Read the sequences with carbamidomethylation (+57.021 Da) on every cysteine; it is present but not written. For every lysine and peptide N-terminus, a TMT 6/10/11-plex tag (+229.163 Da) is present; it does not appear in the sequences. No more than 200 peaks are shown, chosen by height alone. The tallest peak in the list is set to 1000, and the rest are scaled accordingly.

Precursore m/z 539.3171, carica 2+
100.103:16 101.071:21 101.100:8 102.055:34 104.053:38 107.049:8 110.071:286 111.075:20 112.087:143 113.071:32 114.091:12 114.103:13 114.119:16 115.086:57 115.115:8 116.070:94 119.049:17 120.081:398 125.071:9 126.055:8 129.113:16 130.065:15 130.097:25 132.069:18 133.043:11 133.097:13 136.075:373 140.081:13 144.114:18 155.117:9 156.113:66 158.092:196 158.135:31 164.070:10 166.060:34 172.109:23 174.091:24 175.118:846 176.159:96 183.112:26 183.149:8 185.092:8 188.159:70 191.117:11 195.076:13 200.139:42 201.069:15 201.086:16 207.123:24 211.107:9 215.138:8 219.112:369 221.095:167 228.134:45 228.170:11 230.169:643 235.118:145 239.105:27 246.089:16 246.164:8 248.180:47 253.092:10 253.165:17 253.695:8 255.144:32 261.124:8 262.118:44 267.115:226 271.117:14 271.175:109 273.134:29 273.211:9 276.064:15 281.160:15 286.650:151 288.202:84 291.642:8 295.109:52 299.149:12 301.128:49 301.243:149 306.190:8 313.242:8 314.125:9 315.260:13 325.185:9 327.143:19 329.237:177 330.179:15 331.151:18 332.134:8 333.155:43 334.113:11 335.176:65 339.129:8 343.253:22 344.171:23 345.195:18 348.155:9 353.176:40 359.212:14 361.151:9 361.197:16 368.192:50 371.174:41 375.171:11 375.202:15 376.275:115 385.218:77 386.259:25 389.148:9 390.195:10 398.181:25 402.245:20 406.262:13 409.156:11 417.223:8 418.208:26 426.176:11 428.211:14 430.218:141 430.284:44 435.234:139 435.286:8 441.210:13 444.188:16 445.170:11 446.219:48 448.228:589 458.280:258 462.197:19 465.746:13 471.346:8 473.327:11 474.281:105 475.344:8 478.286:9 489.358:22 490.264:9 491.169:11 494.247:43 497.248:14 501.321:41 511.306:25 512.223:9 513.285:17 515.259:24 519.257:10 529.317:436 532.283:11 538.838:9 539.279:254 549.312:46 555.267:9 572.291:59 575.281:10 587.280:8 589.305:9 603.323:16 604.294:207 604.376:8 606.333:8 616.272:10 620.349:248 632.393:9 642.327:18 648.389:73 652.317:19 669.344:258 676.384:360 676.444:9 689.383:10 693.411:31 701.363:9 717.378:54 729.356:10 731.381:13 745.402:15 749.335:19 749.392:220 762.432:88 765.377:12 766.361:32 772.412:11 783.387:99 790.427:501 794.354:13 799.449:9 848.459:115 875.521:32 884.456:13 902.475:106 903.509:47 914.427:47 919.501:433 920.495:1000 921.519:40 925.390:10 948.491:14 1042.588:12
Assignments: y1 +R = 175.12 | y2 +L = 288.20 | y3 +N = 402.25 | y4 +F = 549.31 | y5 +A = 620.35 | y6 +E = 749.39 | y6++ = 375.20 | b1 +V = 329.24 | b2 +E = 458.28 | b3 +A = 529.32 | b4 +F = 676.38 | b5 +N = 790.43 | b6 +L = 903.51 | y1-NH3 = 158.09 | y2-NH3 = 271.18 | y3-NH3 = 385.22 | y4-NH3 = 532.28 | y5-NH3 = 603.32 | y6-H2O = 731.38 | b3-H2O = 511.31 | b5-H2O = 772.41 | a1 = 301.24 | a2 = 430.28 | a3 = 501.32 | a4 = 648.39 | a5 = 762.43 | a6 = 875.52 | AFN internal = 333.16 | EAF internal = 348.16 | EAFN internal = 462.20 | E immonium = 102.06 | R-NH3 immonium = 112.09 | F immonium = 120.08 | R immonium = 129.11 | whole tag = 230.17
Best hit: VEAFNLR (0.99)
Error: +1.4 ppm
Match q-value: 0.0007
Protein's organism: Nematostella vectensis

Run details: The sample was obtained from Nematostella vectensis. The sample: material: decellularized mesoglea (extracellular matrix). Enzyme: trypsin. MS/MS acquired on Q Exactive.